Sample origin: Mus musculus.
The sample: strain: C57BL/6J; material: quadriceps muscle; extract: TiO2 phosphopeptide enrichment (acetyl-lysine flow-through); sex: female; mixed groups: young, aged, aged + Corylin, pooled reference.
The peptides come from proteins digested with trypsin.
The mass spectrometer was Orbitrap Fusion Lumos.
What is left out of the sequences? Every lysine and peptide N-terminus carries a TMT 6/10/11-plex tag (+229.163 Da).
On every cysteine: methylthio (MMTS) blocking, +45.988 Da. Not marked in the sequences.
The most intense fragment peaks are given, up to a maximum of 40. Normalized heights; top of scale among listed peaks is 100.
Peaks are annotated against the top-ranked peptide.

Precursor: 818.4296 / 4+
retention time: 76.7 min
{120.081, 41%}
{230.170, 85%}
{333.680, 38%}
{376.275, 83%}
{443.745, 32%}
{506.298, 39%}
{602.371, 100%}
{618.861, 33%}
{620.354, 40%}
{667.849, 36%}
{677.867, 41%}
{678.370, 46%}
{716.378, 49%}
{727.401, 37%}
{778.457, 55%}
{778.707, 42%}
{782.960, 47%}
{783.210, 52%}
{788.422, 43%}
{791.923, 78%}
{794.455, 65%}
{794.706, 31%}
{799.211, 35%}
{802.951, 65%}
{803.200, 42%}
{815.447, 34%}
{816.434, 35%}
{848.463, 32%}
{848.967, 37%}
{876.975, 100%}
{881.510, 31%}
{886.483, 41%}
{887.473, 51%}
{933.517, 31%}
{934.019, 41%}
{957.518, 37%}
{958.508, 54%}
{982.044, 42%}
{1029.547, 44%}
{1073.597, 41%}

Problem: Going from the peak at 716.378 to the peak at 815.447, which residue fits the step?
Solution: The residue matching the gap of 99.069 is valine (V), residue mass 99.068.

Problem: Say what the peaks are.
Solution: [(506.298, "y7++"), (620.354, "y9++ +ID"), (677.867, "y10++ +D"), (727.401, "y11++ +V"), (791.923, "y12++ +E"), (848.463, "y13++ +I"), (876.975, "y14++ +G"), (933.517, "y15++ +L"), (982.044, "y16++ +P"), (716.378, "b5+"), (815.447, "b6+ +V"), (886.483, "b7+ +A"), (957.518, "b8+ +A"), (230.170, "intact tag"), (678.370, "y10++ iso1"), (848.967, "y13++ iso1"), (934.019, "y15++ iso1")]

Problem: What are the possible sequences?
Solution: NVGESVAAALS[+79.9663]PLGIEVDIDVEHGGKR 0.99

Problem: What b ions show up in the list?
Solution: b5, b6, b7 and b8.

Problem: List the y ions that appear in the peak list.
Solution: y7, y9, y10, y11, y12, y13, y14, y15 and y16.

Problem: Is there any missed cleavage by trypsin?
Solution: Cleavage did not occur after K26; the total is 1.

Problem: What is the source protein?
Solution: Sequestosome-1 (Sqstm1, Q64337), residues 239 to 265.